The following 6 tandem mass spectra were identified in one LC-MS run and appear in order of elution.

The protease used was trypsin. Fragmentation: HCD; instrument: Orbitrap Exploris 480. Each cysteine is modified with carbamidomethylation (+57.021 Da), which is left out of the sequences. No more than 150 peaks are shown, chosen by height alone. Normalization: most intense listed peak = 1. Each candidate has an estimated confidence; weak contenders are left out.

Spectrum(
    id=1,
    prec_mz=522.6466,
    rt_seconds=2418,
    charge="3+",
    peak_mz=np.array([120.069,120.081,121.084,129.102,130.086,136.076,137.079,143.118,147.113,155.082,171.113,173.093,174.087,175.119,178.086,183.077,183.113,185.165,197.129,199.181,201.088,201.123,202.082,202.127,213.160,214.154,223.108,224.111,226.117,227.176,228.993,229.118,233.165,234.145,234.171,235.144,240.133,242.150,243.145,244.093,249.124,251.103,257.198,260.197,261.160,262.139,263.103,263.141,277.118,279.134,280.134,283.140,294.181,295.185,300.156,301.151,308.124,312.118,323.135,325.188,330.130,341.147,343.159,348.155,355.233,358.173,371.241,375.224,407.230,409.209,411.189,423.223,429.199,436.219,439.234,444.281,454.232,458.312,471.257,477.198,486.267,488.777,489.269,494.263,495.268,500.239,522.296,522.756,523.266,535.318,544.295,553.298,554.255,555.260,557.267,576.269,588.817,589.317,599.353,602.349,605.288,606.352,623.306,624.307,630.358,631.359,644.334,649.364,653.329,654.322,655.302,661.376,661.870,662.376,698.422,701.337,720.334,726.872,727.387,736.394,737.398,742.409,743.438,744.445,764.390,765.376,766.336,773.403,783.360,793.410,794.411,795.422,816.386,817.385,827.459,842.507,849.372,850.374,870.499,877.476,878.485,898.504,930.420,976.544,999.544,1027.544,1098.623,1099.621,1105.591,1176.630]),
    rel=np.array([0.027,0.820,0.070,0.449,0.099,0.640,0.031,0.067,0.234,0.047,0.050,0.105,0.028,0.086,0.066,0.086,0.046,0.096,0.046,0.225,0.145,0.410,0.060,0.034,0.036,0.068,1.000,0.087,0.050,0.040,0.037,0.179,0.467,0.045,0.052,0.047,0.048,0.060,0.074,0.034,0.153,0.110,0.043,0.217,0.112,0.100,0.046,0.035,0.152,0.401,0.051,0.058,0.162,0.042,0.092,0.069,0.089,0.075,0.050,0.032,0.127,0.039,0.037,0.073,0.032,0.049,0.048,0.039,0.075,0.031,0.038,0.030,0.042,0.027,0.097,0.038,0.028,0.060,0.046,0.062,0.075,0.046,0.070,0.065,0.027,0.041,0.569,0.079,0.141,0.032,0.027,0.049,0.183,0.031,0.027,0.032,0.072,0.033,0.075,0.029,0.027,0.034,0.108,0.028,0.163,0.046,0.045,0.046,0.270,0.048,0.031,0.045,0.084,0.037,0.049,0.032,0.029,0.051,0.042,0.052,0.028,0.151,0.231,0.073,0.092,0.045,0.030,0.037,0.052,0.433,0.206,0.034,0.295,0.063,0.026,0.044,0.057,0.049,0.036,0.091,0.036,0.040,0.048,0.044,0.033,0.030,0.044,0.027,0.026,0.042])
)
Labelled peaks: 129.10 y1-H2O, 147.11 y1, 199.18 a2, 742.41 y7, 130.09 y1-NH3, 661.87 y12-NH3++, 234.15 y2, 661.38 y12-H2O++, 1098.62 y10, 227.18 b2, 444.28 y4, 662.38 y12-NH3++ 13C, 870.50 y8, 606.35 y11++, 999.54 y9, 355.23 b3, 1099.62 y10 13C
Best hit: LIQIVEKPSNPLSK
Reliability: probable
Chemical formula: C71H124N18O21
Mass error: -0.6 ppm
Precursor neutral mass: 1564.918 Da

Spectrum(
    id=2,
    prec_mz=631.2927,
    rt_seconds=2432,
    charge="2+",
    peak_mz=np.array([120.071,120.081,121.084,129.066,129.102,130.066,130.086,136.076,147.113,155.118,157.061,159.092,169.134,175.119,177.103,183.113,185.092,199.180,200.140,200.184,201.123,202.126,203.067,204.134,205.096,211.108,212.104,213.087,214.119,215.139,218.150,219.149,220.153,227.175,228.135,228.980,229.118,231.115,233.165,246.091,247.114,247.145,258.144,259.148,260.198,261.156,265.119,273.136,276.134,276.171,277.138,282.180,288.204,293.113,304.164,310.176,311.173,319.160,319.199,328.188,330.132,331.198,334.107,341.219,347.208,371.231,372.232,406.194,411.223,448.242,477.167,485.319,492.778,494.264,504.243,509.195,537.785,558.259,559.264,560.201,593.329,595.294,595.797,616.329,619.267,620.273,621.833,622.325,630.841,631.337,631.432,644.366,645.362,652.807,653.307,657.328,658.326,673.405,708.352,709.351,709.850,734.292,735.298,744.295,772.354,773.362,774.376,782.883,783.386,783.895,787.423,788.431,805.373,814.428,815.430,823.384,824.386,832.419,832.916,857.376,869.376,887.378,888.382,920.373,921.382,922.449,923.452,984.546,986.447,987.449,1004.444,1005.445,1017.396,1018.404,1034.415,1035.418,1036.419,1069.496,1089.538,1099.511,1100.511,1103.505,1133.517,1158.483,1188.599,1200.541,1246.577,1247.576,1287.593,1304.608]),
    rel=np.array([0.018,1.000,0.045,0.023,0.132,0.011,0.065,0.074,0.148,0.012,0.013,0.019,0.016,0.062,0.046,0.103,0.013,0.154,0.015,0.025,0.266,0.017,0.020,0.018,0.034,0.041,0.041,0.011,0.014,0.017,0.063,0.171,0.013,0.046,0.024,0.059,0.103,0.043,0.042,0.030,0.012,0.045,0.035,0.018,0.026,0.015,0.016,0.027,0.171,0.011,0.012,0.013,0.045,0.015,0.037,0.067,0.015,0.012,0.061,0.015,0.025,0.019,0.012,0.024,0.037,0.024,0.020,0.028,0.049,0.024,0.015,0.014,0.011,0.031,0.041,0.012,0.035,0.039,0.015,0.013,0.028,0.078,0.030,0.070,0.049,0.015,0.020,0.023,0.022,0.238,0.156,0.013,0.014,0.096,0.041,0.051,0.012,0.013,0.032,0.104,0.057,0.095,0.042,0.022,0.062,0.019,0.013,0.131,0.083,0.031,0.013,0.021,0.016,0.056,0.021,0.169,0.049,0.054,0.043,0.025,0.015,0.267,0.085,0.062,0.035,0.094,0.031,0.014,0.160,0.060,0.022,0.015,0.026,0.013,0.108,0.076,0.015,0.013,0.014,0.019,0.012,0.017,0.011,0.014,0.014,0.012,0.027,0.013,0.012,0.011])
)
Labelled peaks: 120.08 immonium F, 887.38 y7, 276.13 b3, 823.38 y7-CH4SO, 986.45 y8, 147.11 y1, 129.10 y1-H2O, 922.45 y8-CH4SO, 888.38 y7 13C, 136.08 immonium Y, 310.18 y2, 130.09 y1-NH3, 772.35 y6, 987.45 y8 13C, 657.33 y5, 411.22 y3, 824.39 y7-CH4SO 13C, 121.08 immonium F 13C, 558.26 y4, 304.16 int(GFV), 708.35 y6-CH4SO, 494.26 y4-CH4SO, 923.45 y8-CH4SO 13C, 593.33 y5-CH4SO, 330.13 int(VDD), 129.07 b2, 773.36 y6 13C, 869.38 y7-H2O, 477.17 int(DDVM(ox)), 559.26 y4 13C, 277.14 b3 13C, 658.33 y5 13C, 1133.52 y9
Best hit: AGFVDDVM(ox)TYK
Reliability: secure
Chemical formula: C56H84N12O19S
Mass error: +1.0 ppm
Precursor neutral mass: 1260.571 Da

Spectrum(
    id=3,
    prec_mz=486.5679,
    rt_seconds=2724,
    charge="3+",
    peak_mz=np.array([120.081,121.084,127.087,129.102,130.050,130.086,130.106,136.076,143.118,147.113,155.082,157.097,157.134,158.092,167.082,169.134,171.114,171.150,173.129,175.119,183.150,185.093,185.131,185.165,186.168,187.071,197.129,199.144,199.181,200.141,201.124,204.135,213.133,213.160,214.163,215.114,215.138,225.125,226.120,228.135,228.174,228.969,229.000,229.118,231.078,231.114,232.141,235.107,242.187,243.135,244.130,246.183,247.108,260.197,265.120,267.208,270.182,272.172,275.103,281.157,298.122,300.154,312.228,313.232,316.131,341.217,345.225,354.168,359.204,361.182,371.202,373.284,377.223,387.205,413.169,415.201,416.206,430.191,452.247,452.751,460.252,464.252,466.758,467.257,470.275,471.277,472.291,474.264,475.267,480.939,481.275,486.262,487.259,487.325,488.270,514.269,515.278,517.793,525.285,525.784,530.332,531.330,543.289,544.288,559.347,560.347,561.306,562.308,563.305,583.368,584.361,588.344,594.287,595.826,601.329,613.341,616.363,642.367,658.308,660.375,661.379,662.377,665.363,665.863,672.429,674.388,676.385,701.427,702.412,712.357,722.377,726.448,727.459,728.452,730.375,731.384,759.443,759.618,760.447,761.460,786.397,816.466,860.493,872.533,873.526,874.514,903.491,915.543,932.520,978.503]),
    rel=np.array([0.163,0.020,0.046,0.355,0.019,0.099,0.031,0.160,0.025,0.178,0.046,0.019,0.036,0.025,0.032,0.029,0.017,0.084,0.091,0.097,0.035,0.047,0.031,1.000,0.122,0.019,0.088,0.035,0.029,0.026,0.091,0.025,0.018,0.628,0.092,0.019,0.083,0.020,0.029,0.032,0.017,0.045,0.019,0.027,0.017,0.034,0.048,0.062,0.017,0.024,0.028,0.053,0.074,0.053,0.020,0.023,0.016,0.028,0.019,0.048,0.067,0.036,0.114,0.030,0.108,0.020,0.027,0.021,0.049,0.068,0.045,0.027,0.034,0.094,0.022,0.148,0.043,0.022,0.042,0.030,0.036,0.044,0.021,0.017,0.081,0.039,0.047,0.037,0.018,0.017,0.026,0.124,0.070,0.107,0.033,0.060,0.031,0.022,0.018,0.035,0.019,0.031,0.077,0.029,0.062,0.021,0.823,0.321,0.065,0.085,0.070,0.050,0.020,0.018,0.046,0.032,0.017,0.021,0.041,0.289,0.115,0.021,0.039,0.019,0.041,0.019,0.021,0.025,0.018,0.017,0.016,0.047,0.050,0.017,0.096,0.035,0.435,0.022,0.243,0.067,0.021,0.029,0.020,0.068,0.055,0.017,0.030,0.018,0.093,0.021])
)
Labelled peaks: 120.08 immonium F, 136.08 immonium Y, 175.12 y1, 588.34 y5, 452.25 y8++, 460.25 y4, 525.78 y9++, 452.75 y8++ 13C, 903.49 y8, 816.47 y7, 345.23 y3, 701.43 y6, 158.09 y1-NH3, 121.08 immonium F 13C, 265.12 a2, 275.10 b2-H2O
Best hit: EYDFSDIKDGIR
Reliability: probable
Chemical formula: C64H96N16O23
Mass error: -1.1 ppm
Precursor neutral mass: 1456.682 Da

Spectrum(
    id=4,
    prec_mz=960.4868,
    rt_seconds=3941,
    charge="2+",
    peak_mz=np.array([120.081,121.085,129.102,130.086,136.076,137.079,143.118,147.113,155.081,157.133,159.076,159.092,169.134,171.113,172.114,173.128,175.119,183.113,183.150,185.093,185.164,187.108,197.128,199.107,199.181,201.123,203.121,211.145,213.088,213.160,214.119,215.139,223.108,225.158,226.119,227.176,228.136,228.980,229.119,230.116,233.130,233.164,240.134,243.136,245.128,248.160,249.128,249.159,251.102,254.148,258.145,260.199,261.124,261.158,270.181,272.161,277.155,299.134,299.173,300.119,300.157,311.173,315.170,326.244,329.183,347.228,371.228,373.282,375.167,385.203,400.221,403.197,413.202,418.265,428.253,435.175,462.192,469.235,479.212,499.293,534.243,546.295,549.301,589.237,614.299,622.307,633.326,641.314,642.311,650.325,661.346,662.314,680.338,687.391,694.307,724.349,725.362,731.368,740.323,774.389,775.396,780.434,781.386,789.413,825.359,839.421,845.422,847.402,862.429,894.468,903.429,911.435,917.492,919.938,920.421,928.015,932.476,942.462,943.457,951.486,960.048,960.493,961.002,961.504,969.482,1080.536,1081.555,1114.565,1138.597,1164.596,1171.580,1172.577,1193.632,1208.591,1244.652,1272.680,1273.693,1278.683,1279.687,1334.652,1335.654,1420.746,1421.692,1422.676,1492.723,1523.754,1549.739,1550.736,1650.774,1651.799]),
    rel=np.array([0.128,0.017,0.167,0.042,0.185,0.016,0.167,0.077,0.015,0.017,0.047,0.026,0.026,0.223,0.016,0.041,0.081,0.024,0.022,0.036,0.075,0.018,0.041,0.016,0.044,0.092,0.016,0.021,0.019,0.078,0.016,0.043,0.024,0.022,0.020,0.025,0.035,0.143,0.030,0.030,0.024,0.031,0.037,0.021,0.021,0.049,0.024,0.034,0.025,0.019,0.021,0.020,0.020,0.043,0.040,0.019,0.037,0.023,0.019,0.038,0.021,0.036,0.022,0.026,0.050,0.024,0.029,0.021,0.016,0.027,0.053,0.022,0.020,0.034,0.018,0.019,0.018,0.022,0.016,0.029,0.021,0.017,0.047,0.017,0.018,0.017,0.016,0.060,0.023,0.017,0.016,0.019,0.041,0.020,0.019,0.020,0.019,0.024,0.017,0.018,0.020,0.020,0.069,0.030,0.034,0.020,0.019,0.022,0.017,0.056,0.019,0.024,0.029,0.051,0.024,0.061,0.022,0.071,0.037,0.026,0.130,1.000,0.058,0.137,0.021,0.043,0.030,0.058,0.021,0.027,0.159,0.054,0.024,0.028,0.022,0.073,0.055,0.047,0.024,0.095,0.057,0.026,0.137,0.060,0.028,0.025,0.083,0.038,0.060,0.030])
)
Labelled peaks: 171.11 b2, 136.08 immonium Y, 129.10 y1-H2O, 143.12 a2, 1171.58 y11, 1421.69 y13, 1334.65 y12, 1549.74 y15, 147.11 y1, 781.39 y7, 1650.77 y16, 1114.57 y10, 1335.65 y12 13C, 894.47 y8, 1172.58 y11 13C, 329.18 int(AVTG), 248.16 y2, 549.30 y5, 130.09 y1-NH3, 680.34 y6, 270.18 b3, 1550.74 y15 13C, 240.13 int(VTG-H2O), 418.27 y4, 499.29 b6, 371.23 b4, 1492.72 y14, 951.49 precursor-H2O++, 347.23 y3, 731.37 b8-H2O, 403.20 int(MAVT), 258.15 int(VTG), 272.16 int(AVT), 845.42 b10-H2O, 254.15 int(AVT-H2O), 435.18 int(TMMA), 428.25 b5, 137.08 immonium Y 13C, 172.11 b2 13C
Best hit: VAVTGASYGGYLTMMAVTK
Reliability: secure
Chemical formula: C85H138N20O26S2
Mass error: +3.0 ppm
Precursor neutral mass: 1918.959 Da

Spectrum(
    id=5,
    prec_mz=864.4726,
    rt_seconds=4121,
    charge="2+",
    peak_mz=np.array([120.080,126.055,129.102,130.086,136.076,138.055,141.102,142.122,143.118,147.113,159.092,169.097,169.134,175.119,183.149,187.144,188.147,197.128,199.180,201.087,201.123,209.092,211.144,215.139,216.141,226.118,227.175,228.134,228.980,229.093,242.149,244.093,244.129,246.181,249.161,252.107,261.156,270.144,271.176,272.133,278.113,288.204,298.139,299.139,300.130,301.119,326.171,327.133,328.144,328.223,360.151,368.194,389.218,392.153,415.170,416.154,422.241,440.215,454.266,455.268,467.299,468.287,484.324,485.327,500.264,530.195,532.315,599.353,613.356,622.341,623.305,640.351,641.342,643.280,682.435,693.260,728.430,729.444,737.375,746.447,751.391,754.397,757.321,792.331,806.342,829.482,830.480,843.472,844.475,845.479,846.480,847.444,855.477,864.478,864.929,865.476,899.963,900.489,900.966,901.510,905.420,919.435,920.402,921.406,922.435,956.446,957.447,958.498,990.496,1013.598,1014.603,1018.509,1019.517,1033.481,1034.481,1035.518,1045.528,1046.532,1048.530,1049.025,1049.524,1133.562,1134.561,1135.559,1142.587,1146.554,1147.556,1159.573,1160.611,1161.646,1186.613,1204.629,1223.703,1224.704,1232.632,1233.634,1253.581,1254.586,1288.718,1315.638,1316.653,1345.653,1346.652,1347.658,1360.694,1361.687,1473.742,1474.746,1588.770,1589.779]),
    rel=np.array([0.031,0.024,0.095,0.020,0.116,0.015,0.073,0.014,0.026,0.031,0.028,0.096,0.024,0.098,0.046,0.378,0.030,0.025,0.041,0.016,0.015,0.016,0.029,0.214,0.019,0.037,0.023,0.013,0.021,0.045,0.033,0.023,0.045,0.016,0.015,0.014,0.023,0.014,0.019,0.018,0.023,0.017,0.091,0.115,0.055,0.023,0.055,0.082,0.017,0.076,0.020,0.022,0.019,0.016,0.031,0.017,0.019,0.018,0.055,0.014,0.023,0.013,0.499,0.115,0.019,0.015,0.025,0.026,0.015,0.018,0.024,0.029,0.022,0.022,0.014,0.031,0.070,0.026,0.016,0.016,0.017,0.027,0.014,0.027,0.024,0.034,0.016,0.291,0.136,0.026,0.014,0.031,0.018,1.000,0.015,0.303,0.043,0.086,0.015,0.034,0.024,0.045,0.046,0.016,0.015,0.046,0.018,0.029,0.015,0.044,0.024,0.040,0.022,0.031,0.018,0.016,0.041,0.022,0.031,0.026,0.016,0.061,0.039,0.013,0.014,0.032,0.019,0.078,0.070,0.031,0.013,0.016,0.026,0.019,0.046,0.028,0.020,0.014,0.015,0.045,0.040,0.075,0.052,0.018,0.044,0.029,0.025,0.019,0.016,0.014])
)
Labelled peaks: 136.08 immonium Y, 299.14 a2, 129.10 y1-H2O, 327.13 b2, 728.43 y7, 244.13 y2-NH3, 1013.60 y10, 829.48 y8, 120.08 immonium F, 147.11 y1, 532.32 y5, 1014.60 y10 13C, 261.16 y2, 130.09 y1-NH3, 855.48 precursor-H2O++, 440.22 b3, 830.48 y8 13C, 1288.72 y12, 613.36 y6-H2O
Best hit: YYIQFIATPVSALNK
Reliability: probable
Chemical formula: C83H126N18O22
Mass error: +0.7 ppm
Precursor neutral mass: 1726.931 Da

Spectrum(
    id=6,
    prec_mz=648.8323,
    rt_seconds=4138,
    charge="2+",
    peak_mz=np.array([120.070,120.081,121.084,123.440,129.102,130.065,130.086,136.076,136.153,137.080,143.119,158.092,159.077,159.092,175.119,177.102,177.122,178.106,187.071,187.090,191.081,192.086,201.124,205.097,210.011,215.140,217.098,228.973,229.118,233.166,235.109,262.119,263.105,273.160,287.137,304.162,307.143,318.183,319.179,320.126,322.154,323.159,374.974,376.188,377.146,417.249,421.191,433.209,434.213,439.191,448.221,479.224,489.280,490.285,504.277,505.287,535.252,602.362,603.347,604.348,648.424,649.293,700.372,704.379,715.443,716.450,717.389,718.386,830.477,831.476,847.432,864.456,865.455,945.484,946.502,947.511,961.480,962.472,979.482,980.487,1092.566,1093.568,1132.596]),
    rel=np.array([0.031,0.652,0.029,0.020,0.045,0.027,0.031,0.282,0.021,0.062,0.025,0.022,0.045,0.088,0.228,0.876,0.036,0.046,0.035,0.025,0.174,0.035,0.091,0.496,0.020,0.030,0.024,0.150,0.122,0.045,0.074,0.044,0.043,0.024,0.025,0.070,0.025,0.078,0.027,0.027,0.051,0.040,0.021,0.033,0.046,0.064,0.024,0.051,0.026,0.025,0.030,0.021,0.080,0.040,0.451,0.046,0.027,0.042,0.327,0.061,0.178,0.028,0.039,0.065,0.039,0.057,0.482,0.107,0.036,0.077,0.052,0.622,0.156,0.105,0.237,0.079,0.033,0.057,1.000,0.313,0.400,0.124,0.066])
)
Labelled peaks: 979.48 y8, 177.10 a2, 120.08 immonium F, 864.46 y7, 205.10 b2, 717.39 y6, 504.28 y4, 1092.57 y9, 603.35 y5, 980.49 y8 13C, 175.12 y1, 865.46 y7 13C, 1093.57 y9 13C, 229.12 int(LD), 718.39 y6 13C, 201.12 int(SL), 318.18 b3, 235.11 int(DF-CO), 304.16 y2, 417.25 y3, 604.35 y5 13C, 962.47 y8-NH3, 847.43 y7-NH3, 433.21 b4, 377.15 int(DFN), 178.11 a2 13C, 262.12 int(FN), 263.11 int(DF), 700.37 y6-NH3, 376.19 int(FLD), 961.48 y8-H2O, 448.22 int(FNVS), 121.08 immonium F 13C, 434.21 b4 13C, 287.14 y2-NH3, 187.09 b2-H2O, 158.09 y1-NH3
Best hit: GFLDFNVSLER
Reliability: secure
Chemical formula: C59H89N15O18
Mass error: -0.7 ppm
Precursor neutral mass: 1295.650 Da